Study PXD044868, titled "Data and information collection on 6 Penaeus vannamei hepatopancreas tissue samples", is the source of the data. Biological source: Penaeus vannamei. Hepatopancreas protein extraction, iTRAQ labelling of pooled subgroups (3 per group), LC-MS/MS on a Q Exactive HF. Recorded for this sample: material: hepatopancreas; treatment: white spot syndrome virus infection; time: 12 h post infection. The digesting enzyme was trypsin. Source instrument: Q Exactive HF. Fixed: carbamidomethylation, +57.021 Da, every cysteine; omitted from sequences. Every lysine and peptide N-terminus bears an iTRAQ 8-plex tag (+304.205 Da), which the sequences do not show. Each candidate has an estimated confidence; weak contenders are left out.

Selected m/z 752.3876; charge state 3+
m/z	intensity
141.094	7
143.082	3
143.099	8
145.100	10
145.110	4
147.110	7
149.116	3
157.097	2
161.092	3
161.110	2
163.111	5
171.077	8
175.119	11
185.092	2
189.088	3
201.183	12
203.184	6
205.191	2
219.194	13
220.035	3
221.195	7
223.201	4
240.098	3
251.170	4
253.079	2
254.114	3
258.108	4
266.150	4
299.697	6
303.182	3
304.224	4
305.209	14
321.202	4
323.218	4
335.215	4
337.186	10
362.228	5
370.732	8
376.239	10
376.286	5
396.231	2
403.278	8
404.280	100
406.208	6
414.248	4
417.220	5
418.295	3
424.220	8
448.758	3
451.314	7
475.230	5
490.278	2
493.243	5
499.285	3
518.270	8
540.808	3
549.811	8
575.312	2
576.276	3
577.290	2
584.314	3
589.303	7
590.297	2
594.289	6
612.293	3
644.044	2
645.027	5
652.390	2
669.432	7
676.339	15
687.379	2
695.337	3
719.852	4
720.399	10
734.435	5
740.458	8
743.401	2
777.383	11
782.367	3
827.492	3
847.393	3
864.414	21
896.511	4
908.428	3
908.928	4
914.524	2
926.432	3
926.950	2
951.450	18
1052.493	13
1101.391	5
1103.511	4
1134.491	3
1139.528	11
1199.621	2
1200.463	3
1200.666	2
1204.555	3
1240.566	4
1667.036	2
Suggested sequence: VPPAASSTTSTSSTSATNQR, 99%
Modified residues: only the fixed ones
Chemical formula: C84[13C]7H155N28[15N]O37
Precursor mass error: +2.9 ppm
Share of listed intensity explained: 49%
Bonds covered: 17 of 19
Protein match: Moody, isoform C (C7M84_001151, A0A3R7QVT2)
Position in protein: 317-336
Measured neutral mass: 2254.141 Da
Residues the ladder does not order: P2-A4
Matched peaks:
ion	m/z
AA internal	143.08
ST-CO internal	161.09
ST-H2O internal	171.08
y1	175.12
ST internal	189.09
PPA internal	266.15
y2	303.18
PPAA internal	337.19
a1	376.29
b1	404.28
y3	417.22
PPAAS internal	424.22
y4	518.27
y5	589.30
b4	669.43
y6	676.34
b5	740.46
y7	777.38
b6	827.49
y8-NH3	847.39
y8	864.41
b7-H2O	896.51
b7	914.52
y19²⁺	926.43
y9	951.45
y10	1052.49
y11	1139.53
y12	1240.57